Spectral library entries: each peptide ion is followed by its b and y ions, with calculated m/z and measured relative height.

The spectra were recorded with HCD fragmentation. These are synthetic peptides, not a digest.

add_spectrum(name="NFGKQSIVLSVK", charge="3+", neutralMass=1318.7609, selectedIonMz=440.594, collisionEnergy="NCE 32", productMz=[147.113, 223.652, 246.181, 262.119, 273.186, 319.140, 331.666, 333.213, 388.208, 446.297, 447.235, 501.321, 529.832, 545.366, 575.294, 603.366, 658.450, 662.326, 745.482, 775.410, 873.540], intensity=[0.52, 0.03, 0.30, 0.17, 0.05, 0.05, 0.01, 0.70, 0.02, 0.83, 0.03, 0.05, 0.11, 1.00, 0.04, 0.06, 0.09, 0.12, 0.19, 0.03, 0.15], annotation=["y1", "y4²⁺", "y2", "b2", "y5²⁺", "b3", "b6²⁺", "y3", "b7²⁺", "y4", "b4", "y9²⁺", "y10²⁺", "y5", "b5", "y11²⁺", "y6", "b6", "y7", "b7", "y8"])

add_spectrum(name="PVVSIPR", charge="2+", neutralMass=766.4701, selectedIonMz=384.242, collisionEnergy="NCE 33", productMz=[175.119, 197.128, 272.172, 286.182, 296.197, 385.256, 472.288, 571.356, 670.425], intensity=[0.14, 0.28, 0.13, 0.02, 0.02, 0.04, 0.37, 1.00, 0.40], annotation=["y1", "b2", "y2", "y5²⁺", "b3", "y3", "y4", "y5", "y6"])

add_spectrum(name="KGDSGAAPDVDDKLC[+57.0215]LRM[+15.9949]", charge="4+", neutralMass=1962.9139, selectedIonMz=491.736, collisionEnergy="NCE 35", productMz=[166.053, 186.124, 258.624, 298.138, 301.151, 322.154, 354.680, 389.195, 418.728, 435.238, 445.204, 459.888, 476.241, 516.241, 533.755, 583.289, 587.278, 595.269, 600.297, 640.802, 689.329, 708.353, 724.847, 799.358, 836.448, 951.475, 1066.502], intensity=[0.36, 0.02, 0.02, 0.02, 0.10, 0.09, 0.03, 0.02, 0.12, 0.12, 0.23, 0.80, 0.30, 1.00, 0.29, 0.32, 0.56, 0.29, 0.03, 0.42, 0.37, 0.20, 0.02, 0.07, 0.04, 0.04, 0.04], annotation=["y1", "b2", "b6²⁺", "y4²⁺", "b3", "y2", "y5²⁺", "y9³⁺", "y6²⁺", "y3", "b5", "y11³⁺", "y7²⁺", "b6", "y8²⁺", "y9²⁺", "b7", "y4", "b17³⁺", "y10²⁺", "y11²⁺", "y5", "y12²⁺", "b9", "y6", "y7", "y8"])

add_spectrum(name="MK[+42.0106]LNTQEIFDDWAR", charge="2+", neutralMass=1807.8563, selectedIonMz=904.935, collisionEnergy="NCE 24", productMz=[175.119, 246.156, 302.153, 415.237, 432.235, 529.280, 547.262, 630.328, 662.289, 754.362, 758.387, 809.358, 839.415, 887.429, 922.442, 1000.513, 1051.484, 1147.582, 1179.543, 1262.609, 1280.591, 1377.635, 1394.634, 1507.718, 1634.752], intensity=[0.08, 0.09, 1.00, 0.50, 0.15, 0.15, 0.14, 0.11, 0.20, 0.06, 0.08, 0.56, 0.14, 0.22, 0.30, 0.09, 0.38, 0.04, 0.31, 0.06, 0.32, 0.14, 0.58, 0.72, 0.01], annotation=["y1", "y2", "b2", "b3", "y3", "b4", "y4", "b5", "y5", "y12²⁺", "b6", "y6", "y13²⁺", "b7", "y7", "b8", "y8", "b9", "y9", "b10", "y10", "b11", "y11", "y12", "b13"])